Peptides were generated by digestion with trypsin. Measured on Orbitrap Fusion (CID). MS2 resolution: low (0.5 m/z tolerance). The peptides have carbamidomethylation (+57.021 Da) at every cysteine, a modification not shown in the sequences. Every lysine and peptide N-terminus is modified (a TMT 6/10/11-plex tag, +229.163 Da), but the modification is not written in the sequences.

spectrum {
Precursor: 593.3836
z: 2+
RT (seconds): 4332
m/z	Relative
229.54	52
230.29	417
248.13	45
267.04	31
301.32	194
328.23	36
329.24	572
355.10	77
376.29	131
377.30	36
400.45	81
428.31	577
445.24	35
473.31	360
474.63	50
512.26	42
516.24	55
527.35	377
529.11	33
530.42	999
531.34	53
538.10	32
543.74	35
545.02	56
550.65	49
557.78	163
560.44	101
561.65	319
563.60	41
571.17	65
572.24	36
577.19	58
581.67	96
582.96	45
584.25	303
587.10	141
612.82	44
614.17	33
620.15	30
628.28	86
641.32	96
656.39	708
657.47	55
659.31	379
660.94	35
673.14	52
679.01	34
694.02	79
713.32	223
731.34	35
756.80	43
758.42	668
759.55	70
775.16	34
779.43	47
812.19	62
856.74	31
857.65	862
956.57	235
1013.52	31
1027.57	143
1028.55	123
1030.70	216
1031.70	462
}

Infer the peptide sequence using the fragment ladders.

At charge 2+, a precursor m/z of 593.3836 gives a neutral mass of 1184.753 Da.

Take water plus a proton (19.018) as the start and read the y series from the C-terminus:
y1 376.29: +357.27 = K(+229.16)
y2 473.31: +97.02 = P
y3 530.42: +57.11 = G
y4 659.31: +128.89 = E
y5 758.42: +99.11 = V
y6 857.65: +99.23 = V
From the end of the y ladder to the whole peptide (MH+): 328.11 = V with the terminal +229.16

Series: b; read from: N-terminus; start: a proton (1.007):
b1 329.24: +328.23 = V with the terminal +229.16
b2 428.31: +99.07 = V
b3 527.35: +99.04 = V
b4 656.39: +129.04 = E
b5 713.32: +56.93 = G
What remains between the final b ion and the whole peptide (MH+, less water)? 454.43 = tentatively K(+229.16) + P, order unknown

The match is the peptide VVVEGPK. Its calculated mass is 1184.753 Da.

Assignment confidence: 0.99
Annotated peaks:
301.32 → a1+
329.24 → b1+
376.29 → y1+
377.30 → y1+ iso1
428.31 → b2+
473.31 → y2+
512.26 → y3-H2O+
527.35 → b3+
530.42 → y3+
531.34 → y3+ iso1
584.25 → p-H2O++
641.32 → y4-H2O+
656.39 → b4+
657.47 → b4+ iso1
659.31 → y4+
713.32 → b5+
758.42 → y5+
759.55 → y5+ iso1
857.65 → y6+